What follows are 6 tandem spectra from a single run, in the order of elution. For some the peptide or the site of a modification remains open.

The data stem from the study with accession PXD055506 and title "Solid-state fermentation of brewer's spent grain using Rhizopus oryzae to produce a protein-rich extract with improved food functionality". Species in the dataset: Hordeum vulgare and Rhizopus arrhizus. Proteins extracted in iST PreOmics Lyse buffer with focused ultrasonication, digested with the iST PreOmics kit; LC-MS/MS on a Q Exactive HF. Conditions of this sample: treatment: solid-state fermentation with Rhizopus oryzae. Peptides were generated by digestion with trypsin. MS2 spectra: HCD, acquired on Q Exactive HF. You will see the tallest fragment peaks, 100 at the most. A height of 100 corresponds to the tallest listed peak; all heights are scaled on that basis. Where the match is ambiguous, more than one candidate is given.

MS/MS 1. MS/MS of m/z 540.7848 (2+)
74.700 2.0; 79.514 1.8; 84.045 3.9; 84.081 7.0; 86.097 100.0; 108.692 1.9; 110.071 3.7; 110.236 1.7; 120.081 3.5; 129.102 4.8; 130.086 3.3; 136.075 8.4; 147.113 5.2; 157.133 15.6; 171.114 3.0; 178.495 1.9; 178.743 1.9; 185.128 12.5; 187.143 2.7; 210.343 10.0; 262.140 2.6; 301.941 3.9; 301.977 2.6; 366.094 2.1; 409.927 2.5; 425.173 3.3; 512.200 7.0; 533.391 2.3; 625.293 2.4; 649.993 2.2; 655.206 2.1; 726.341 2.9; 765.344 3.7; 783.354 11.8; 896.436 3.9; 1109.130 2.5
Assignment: LAIGTLSM[Dioxidation]DK (prob. 90%)
Calculated monoisotopic mass: 1079.5533 Da
Explained intensity: 76%
Taxon: Hordeum vulgare
Ions assigned: 147.11 is y1 +K; 262.14 is y2 +D; 425.17 is y3 +M[Dioxidation]; 512.20 is y4 +S; 625.29 is y5 +L; 726.34 is y6 +T; 783.35 is y7 +G; 896.44 is y8 +I; 185.13 is b2 +LA; 129.10 is y1-H2O; 130.09 is y1-NH3; 765.34 is y7-H2O; 157.13 is a2; 171.11 is IG internal; 366.09 is SM[Dioxidation]D internal; 84.08 is K-NH3 immonium; 86.10 is L/I immonium

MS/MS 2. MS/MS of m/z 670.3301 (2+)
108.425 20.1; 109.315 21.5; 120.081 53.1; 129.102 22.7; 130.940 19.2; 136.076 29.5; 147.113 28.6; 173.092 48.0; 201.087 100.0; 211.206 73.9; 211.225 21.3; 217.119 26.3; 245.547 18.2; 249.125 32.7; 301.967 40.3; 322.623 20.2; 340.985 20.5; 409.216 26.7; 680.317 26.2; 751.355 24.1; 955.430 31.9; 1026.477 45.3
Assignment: EAIAGFAAAEM[Dioxidation]VK (prob. 85%); or something unlisted (prob. 15%)
Calculated monoisotopic mass: 1338.6490 Da
Explained intensity: 54%
Ions assigned: 147.11 is y1 +K; 409.22 is y3 +M[Dioxidation]V; 680.32 is y6 +AAE; 751.36 is y7 +A; 955.43 is y9 +GF; 1026.48 is y10 +A; 201.09 is b2 +EA; 129.10 is y1-H2O; 173.09 is a2; 120.08 is F immonium

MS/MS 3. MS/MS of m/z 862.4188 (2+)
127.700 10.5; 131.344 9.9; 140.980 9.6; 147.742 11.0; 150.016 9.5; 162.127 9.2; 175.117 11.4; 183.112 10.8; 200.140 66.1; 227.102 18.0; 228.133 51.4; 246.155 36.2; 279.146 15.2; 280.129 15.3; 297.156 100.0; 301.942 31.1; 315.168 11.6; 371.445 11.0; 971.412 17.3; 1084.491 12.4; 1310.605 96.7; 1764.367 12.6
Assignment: NLSVPELTAQM[Dioxidation]FDAR (prob. 85%); or something unlisted (prob. 15%)
Calculated monoisotopic mass: 1722.8247 Da
Explained intensity: 73%
Ions assigned: 175.12 is y1 +R; 246.16 is y2 +A; 971.41 is y8; 1084.49 is y9 +L; 1310.61 is y11 +PE; 228.13 is b2 +NL; 315.17 is b3 +S; 297.16 is b3-H2O; 200.14 is a2; 227.10 is PE internal

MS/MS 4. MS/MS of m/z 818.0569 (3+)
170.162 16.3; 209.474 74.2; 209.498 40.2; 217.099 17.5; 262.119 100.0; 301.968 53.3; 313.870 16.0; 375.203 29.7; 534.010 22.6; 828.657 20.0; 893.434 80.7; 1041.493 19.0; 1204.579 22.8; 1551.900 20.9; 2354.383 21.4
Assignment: FNIVSPGADM[Oxidation]SIYFPYTEQQK selected as M+1 (prob. 55%); or something unlisted (prob. 45%)
Ions assigned: 893.43 is y7; 262.12 is b2 +FN; 375.20 is b3 +I

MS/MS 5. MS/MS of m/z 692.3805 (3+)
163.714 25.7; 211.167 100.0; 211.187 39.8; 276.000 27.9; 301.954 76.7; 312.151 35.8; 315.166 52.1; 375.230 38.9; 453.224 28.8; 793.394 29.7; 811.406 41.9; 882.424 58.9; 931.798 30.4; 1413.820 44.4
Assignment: NSILGALPVDVIASAYDISR selected as M+1 (prob. 60%); or something unlisted (prob. 40%)
Ions assigned: 375.23 is y3 +ISR; 811.41 is y7; 882.42 is y8 +A; 315.17 is b3 +NSI; 793.39 is y7-H2O

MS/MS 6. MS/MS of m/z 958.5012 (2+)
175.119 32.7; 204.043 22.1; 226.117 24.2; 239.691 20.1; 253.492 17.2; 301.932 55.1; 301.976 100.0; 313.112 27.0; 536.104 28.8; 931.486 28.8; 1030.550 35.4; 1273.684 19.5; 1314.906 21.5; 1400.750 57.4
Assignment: GDSAAIQELVNIIEWTR selected as M+1 (prob. 90%)
Calculated monoisotopic mass: 1913.9847 Da
Explained intensity: 37%
Ions assigned: 175.12 is y1 +R; 931.49 is y7; 1030.55 is y8 +V; 1400.75 is y11 +QEL; 313.11 is b4-H2O